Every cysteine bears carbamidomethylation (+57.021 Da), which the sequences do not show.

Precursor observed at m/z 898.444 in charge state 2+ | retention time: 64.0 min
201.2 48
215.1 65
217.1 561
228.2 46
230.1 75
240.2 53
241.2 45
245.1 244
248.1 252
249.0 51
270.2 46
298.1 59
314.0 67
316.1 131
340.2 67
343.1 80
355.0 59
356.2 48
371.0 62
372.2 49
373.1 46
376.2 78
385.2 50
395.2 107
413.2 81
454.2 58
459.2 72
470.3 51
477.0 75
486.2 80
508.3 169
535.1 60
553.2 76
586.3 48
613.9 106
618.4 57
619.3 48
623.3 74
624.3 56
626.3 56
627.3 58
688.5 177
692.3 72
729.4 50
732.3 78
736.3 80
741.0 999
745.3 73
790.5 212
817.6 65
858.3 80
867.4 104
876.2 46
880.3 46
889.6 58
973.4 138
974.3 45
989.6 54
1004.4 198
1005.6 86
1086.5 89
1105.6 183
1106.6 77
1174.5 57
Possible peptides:
- TDVPFMTHMLDLFTK - very strong
Modifications: none
Calculated mass: 1794.8685 Da
Bond coverage: 10 of 14
Source protein: Imidazoleglycerol-phosphate dehydratase (hisB, O34683)
Precursor neutral mass: 1794.873 Da
Order not shown by the fragments: T1-D2, F5-M6, L12-F13, T14-K15
Fragment matches:
248.1  y2 +TK
508.3  y4 +LF
623.3  y5 +D
736.3  y6 +L
867.4  y7 +M
1004.4  y8 +H
1105.6  y9 +T
553.2  y9(2+)
741.0  y12(2+) +PFM
790.5  y13(2+) +V
217.1  b2 +TD
316.1  b3 +V
413.2  b4 +P
230.1  y2-18
298.1  b3-18
385.2  a4
395.2  y3 or b4-18
1005.6  y8 13C
1106.6  y9 13C

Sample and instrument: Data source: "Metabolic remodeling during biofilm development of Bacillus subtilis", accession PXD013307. Sample source (organism): Bacillus subtilis subsp. subtilis NCIB 3610 = ATCC 6051 = DSM 10. Sample details: strain: NCIB 3610; material: pellicle biofilm cells; time: 28 h. Proteolysis: trypsin. These are HCD spectra. Low-resolution MS/MS; allow 0.5 m/z on fragment masses.